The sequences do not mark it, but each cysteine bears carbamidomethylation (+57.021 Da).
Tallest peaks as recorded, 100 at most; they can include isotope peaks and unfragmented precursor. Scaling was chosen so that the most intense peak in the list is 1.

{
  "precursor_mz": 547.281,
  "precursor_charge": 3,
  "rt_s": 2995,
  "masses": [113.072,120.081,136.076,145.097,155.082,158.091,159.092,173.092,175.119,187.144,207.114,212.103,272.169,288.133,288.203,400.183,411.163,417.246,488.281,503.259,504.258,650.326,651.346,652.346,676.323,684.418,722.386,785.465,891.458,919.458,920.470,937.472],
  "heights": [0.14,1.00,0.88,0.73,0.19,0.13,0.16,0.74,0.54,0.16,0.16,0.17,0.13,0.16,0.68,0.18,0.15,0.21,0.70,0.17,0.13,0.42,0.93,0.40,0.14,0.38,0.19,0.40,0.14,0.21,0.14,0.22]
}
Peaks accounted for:
175.119,y1 +R
288.203,y2 +L
417.246,y3 +E
488.281,y4 +A
651.346,y5 +Y
722.386,y6 +A
937.472,y9 +GGT
173.092,b2 +AT
158.091,y1-NH3
919.458,y9-H2O
155.082,b2-H2O
400.183,b5-H2O
145.097,a2
136.076,imm. Y
652.346,y5 isotope
920.470,y9-H2O isotope
Peptide matches:
1. ATSGTATIGGTAYAELR, 0.95
Modifications: none; Bonds covered: 8 of 16; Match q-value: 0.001; Neutral mass: 1638.821 Da; Residues the ladder does not order: A1-T2, S3-I8, G9-T11

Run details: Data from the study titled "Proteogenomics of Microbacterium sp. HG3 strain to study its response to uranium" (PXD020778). The biological material was derived from Microbacterium sp. Peptides were produced with trypsin as the protease. The data come from Q Exactive HF.